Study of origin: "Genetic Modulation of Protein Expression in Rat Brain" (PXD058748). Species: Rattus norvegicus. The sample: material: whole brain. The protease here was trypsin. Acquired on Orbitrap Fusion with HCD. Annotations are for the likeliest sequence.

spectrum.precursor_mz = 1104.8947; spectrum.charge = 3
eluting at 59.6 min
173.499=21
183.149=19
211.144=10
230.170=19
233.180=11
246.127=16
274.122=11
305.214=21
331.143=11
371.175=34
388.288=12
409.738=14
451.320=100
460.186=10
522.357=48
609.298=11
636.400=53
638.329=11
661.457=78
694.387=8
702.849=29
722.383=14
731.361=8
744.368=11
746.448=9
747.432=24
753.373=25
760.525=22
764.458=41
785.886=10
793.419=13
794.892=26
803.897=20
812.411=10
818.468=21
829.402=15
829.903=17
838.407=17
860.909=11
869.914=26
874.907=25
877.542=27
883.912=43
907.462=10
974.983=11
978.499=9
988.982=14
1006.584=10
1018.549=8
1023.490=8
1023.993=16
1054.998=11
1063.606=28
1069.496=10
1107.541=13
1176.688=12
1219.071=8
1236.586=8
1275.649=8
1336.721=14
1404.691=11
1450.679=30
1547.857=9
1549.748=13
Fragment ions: 451.320 (y1) | 636.400 (y3) | 522.357 (y2) | 883.912 (b12(2+)) | 764.458 (y4) | 371.175 (internal C[Carbamidomethyl]PI) | 702.849 (b9(2+)) | 1063.606 (y7) | 877.542 (y5) | 794.892 (b11-18(2+)) | 753.373 (b10(2+)) | 874.907 (b12-18(2+)) | 747.432 (y4-17) | 305.214 (whole tag) | 818.468 (b4) | 803.897 (b11(2+)) | 183.149 (internal PI-28) | 246.127 (internal IC[Carbamidomethyl]-28) | 988.982 (b14(2+)) | 1336.721 (y9) | 409.738 (b4(2+)) | 1176.688 (y8) | 744.368 (b10-18(2+)) | 1404.691 (b9) | 638.329 (b8(2+)) | 331.143 (internal C[Carbamidomethyl]LG) | 274.122 (internal IC[Carbamidomethyl]) | 460.186 (internal TTC[Carbamidomethyl]P) | 1006.584 (y6) | 211.144 (internal PI) | 746.448 (y4-18) | 1275.649 (b8) | 1018.549 (b6)
Potential peptides: {"[TMTpro]-LREDAEEQETTC[Carbamidomethyl]PIC[Carbamidomethyl]LGEIQNAK[TMTpro]": "near certain, 99%"}
Molecular formula: C126[13C]14H232N34[15N]4O49S2
Theoretical neutral mass: 3311.6623 Da
Explained intensity: 62%
Backbone bonds with an ion: 16 of 22
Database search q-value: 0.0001
Organism: Rattus norvegicus